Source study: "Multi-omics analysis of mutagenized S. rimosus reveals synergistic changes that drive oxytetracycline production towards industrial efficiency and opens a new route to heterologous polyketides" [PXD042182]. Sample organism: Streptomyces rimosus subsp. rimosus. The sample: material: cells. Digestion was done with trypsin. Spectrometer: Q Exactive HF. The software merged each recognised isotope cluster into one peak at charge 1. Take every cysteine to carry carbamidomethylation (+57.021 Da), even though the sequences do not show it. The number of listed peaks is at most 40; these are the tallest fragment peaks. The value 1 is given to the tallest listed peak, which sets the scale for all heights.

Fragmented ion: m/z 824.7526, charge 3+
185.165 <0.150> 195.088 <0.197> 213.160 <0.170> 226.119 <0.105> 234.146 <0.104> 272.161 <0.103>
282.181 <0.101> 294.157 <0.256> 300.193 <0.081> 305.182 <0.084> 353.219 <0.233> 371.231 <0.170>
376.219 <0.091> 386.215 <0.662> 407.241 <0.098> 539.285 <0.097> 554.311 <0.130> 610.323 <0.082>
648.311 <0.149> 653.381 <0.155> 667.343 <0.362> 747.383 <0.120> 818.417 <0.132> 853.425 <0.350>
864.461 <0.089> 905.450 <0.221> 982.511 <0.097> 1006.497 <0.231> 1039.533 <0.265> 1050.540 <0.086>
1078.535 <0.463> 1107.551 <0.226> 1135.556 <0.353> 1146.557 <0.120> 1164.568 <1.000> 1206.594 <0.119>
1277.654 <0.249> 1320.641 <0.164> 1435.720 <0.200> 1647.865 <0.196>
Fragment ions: 234.146 = y2, 305.182 = y3, 376.219 = y4, 539.285 = y5, 610.323 = y6, 667.343 = y7, 853.425 = y8, 1078.535 = y10, 1135.556 = y11, 1206.594 = y12, 1320.641 = y13, 195.088 = b2, 294.157 = b3, 407.241 = b4, 554.311 = b5, 653.381 = b6, 982.511 = b10, 1039.533 = b11, 185.165 = int. VI-CO, 213.160 = int. VI, 226.119 = int. PQ
First choice: GHVIFVNSGAGLNAGPQWGAYAASK
Confidence: 99%
Modifications: none
Molecular formula: C112H166N32O32
Monoisotopic mass: 2471.2346 Da
Mass error: +0.6 ppm
Share of listed intensity explained: 47%
Protein: Oxidoreductase (SRIMR7_11770, A0ABY3YYB3)
Protein positions: 124-148
Measured neutral mass: 2471.236 Da